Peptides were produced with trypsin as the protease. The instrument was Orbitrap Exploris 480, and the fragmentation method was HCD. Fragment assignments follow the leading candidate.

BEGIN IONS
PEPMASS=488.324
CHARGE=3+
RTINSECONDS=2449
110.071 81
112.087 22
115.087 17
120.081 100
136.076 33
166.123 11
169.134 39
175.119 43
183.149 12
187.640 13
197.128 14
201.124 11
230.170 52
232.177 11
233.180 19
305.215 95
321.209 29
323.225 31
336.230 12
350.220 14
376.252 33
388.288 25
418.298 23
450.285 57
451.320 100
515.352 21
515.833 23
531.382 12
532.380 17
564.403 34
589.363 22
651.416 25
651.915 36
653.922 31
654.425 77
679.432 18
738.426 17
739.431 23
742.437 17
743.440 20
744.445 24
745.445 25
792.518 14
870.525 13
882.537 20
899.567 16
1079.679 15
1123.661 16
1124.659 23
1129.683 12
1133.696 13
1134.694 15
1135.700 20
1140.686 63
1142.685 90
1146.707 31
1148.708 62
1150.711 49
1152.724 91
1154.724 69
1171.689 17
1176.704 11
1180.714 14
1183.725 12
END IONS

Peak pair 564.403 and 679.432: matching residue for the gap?
Gap: 115.029 | Match: aspartate (D) | Residue mass: 115.027

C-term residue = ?
That is lysine (K).

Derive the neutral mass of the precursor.
The calculation (m/z − 1.00728) × 3 returns 1461.950 Da.

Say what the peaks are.
m/z 451.320: y1
m/z 564.403: y2
m/z 679.432: y3
m/z 792.518: y4
m/z 515.352: b2
m/z 336.230: b3(2+)
m/z 899.567: b5
m/z 450.285: b5(2+)
m/z 654.425: b3-NH3
m/z 882.537: b5-NH3
m/z 112.087: Imm-R-NH3
m/z 305.215: intact tag

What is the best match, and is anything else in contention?
1) [TMTpro]-PLRLDIK[TMTpro] | 98%

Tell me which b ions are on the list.
b2, b3 and b5.

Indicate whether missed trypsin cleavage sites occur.
Cleavage was missed after R3, for a total of 1.